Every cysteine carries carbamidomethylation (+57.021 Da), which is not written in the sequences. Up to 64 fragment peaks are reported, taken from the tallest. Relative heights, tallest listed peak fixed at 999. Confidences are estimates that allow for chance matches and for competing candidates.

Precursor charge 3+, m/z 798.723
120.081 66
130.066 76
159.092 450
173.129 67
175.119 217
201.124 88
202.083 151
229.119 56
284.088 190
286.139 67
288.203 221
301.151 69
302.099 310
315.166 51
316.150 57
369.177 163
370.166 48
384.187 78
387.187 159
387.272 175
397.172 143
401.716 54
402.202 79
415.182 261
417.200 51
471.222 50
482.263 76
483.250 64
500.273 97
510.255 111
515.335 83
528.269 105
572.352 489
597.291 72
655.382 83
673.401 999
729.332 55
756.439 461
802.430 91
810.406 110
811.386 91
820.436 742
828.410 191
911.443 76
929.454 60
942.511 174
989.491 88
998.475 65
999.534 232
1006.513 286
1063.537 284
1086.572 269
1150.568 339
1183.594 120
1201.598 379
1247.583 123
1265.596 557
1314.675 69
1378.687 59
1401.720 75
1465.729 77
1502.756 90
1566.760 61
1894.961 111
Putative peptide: EGDLISNVTSIDSGWM[Oxidation]TGQVLR - 0.99
PTMs: oxidation on M16
Elemental formula: C101H164N28O37S
Theoretical neutral mass: 2393.1533 Da
Bond coverage: 17 of 21
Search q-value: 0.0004
Fragment ions:
120.081 66 unassigned
130.066 76 unassigned
159.092 450 immonium W
173.129 67 int IS-CO
175.119 217 y_1
201.124 88 int IS
202.083 151 int SN
229.119 56 int DL
284.088 190 b_3-H2O
286.139 67 int GDL
288.203 221 y_2
301.151 69 int SNV
302.099 310 b_3
315.166 51 int ISN
316.150 57 int SID
369.177 163 unassigned
370.166 48 unassigned
384.187 78 unassigned
387.187 159 a_4
387.272 175 y_3
397.172 143 b_4-H2O
401.716 54 y_7-H2O++
402.202 79 unassigned
415.182 261 b_4
417.200 51 int TSID
471.222 50 unassigned
482.263 76 unassigned
483.250 64 unassigned
500.273 97 a_5
510.255 111 b_5-H2O
515.335 83 y_4
528.269 105 b_5
572.352 489 y_5
597.291 72 b_6-H2O
655.382 83 unassigned
673.401 999 y_6
729.332 55 unassigned
756.439 461 y_7-CH4SO
802.430 91 y_7-H2O
810.406 110 b_8-H2O
811.386 91 b_8-NH3
820.436 742 y_7
828.410 191 b_8
911.443 76 b_9-H2O
929.454 60 b_9
942.511 174 y_8-CH4SO
989.491 88 y_8-NH3
998.475 65 b_10-H2O
999.534 232 y_9-CH4SO
1006.513 286 y_8
1063.537 284 y_9
1086.572 269 y_10-CH4SO
1150.568 339 y_10
1183.594 120 unassigned
1201.598 379 y_11-CH4SO
1247.583 123 y_11-H2O
1265.596 557 y_11
1314.675 69 y_12-CH4SO
1378.687 59 y_12
1401.720 75 y_13-CH4SO
1465.729 77 unassigned
1502.756 90 y_14-CH4SO
1566.760 61 y_14
1894.961 111 unassigned

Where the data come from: The study's record names Spodoptera frugiperda and Trichoplusia ni. Sample details: strain: High Five; material: cells; extract: tryptic peptides, high pH reversed-phase prefractionated; method: MaxQuant Andromeda peak list, HCD FTMS. The protein sample was treated with trypsin for digestion. Charge deconvolution was applied to those fragments whose charge was readable.